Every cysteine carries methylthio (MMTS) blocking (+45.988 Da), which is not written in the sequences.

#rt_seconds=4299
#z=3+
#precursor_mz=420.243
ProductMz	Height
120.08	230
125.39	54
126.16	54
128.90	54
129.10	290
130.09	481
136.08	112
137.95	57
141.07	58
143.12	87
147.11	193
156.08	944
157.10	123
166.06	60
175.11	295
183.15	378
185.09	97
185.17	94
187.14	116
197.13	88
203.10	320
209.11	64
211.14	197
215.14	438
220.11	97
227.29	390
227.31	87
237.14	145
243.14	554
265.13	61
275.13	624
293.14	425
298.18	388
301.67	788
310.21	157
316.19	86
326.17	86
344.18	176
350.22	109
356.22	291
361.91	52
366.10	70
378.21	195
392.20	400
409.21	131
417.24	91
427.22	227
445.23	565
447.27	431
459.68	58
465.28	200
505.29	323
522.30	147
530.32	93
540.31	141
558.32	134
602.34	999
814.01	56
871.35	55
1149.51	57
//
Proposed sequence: TTLELVPLVHH
Chance of being right: 99%
Matched intensity: 73%; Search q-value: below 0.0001; Measured neutral mass: 1257.707 Da
Peak labels: {"y1+": 156.08, "a2+": 175.11, "internal PL-CO": 183.15, "b2-H2O+": 185.09, "internal TL-CO": 187.14, "internal VP": 197.13, "b2+": 203.10, "internal PL": 211.14, "internal TL": 215.14, "internal VH": 237.14, "internal LE": 243.14, "y2-H2O+": 275.13, "y2+": 293.14, "b3-H2O+": 298.18, "y5++": 301.67, "internal LVP": 310.21, "b3+": 316.19, "internal TLE-H2O": 326.17, "internal TLE": 344.18, "internal LVH": 350.22, "internal LEL": 356.22, "y3+": 392.20, "a4+": 417.24, "b4-H2O+": 427.22, "b4+": 445.23, "internal PLVH": 447.27, "y4+": 505.29, "a5+": 530.32, "b5-H2O+": 540.31, "b5+": 558.32, "y5+": 602.34}

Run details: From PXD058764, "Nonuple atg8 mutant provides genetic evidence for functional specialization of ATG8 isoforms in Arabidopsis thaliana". Sampled organism(s): Arabidopsis thaliana. The sample: strain: Col-0; material: seedlings, 7-day-old; extract: streptavidin pull-down of biotinylated proteins, on-bead trypsin digest. The digest was prepared with trypsin. Spectra from Orbitrap Exploris 480, fragmentation method HCD.